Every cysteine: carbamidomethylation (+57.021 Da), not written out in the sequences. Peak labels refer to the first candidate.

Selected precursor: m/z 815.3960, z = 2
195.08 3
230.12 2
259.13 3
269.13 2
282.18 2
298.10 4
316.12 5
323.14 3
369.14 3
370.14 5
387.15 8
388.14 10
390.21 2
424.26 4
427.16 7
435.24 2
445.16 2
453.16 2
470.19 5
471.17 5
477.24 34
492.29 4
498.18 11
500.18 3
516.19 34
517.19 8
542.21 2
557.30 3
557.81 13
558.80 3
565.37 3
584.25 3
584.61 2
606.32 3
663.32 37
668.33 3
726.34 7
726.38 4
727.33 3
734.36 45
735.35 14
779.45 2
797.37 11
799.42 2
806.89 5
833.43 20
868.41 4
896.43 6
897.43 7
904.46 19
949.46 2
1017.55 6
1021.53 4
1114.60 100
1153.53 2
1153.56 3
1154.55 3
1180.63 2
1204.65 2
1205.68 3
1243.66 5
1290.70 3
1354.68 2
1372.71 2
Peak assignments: 390.21 -> y3 +TNR | 477.24 -> y4 +S | 663.32 -> y5 +W | 734.36 -> y6 +A | 833.43 -> y7 +V | 904.46 -> y8 +A | 1017.55 -> y9 +L | 1114.60 -> y10 +P | 557.81 -> y10++ | 1243.66 -> y11 +E | 1372.71 -> y12 +E | 387.15 -> b4 | 516.19 -> b5 +E | 726.34 -> b7 +PL | 797.37 -> b8 +A | 896.43 -> b9 +V | 1153.56 -> b11 +AW | 1354.68 -> y12-H2O | 369.14 -> b4-H2O | 498.18 -> b5-H2O | 949.46 -> b10-H2O | 230.12 -> a3 | 806.89 -> precursor-NH3++ | 388.14 -> int EEE | 445.16 -> int GEEE | 897.43 -> b9 M+1
Suggested sequence: AGEEEPLAVAWSTNR
Posterior probability: 99%
PTMs: none
Molecular formula: C70H108N20O25
Calculated mass: 1628.7794 Da
Intensity explained: 74%
Precursor neutral mass: 1628.777 Da
Stretches of unproven order: A1-E3, T13-R15

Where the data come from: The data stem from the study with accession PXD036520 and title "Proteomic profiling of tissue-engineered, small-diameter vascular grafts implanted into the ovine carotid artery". Taxon: Ovis aries. Digestion was done with trypsin. Data acquired on timsTOF Pro.